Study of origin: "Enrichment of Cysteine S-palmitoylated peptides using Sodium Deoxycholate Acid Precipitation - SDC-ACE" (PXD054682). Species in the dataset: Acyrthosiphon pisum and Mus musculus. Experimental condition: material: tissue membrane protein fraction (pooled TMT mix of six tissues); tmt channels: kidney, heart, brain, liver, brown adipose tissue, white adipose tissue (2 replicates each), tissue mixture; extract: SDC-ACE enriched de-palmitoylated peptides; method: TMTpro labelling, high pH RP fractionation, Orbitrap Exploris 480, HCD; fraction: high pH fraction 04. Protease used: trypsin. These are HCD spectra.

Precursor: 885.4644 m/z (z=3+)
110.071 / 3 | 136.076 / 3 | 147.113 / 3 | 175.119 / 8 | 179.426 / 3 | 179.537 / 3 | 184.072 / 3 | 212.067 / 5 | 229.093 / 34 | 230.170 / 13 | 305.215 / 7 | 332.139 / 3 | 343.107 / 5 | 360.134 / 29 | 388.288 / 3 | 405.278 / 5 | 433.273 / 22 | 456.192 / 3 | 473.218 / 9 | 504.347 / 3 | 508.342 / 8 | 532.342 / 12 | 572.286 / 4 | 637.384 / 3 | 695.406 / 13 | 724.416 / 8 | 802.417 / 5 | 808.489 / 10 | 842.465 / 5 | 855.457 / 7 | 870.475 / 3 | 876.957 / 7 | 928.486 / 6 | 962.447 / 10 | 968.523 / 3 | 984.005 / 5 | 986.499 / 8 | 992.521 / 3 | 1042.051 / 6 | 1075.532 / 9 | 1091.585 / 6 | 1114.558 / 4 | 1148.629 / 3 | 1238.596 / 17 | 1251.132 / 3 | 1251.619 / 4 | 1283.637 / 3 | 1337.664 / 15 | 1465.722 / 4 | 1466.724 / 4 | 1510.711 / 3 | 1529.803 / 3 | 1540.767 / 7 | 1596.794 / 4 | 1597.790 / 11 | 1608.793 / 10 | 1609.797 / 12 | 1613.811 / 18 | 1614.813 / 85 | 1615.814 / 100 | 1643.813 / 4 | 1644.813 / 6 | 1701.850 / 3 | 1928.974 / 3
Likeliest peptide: NNMIVVQGDK(+304.21)HQMMSEGK(+304.21) (99%)
PTMs: a TMTpro tag on K10 and a TMTpro tag on K18 | Calculated monoisotopic mass: 2653.3635 Da | Precursor mass error: +2.9 ppm | Intensity explained: 28% | Taxon: Mus musculus | Precursor neutral mass: 2653.371 Da
Assignments: 110.071 = H immonium; 212.067 = b2-NH3; 229.093 = b2; 305.215 = whole tag; 332.139 = a3; 343.107 = b3-NH3; 360.134 = b3; 456.192 = b4-NH3; 473.218 = b4; 508.342 = y2; 572.286 = b5; 637.384 = y3; 724.416 = y4; 842.465 = y9^2+; 855.457 = y5; 928.486 = y11^2+; 984.005 = y12-NH3^2+; 986.499 = y6; 992.521 = y12^2+; 1042.051 = y13^2+; 1091.585 = y14^2+; 1114.558 = y7; 1251.619 = y8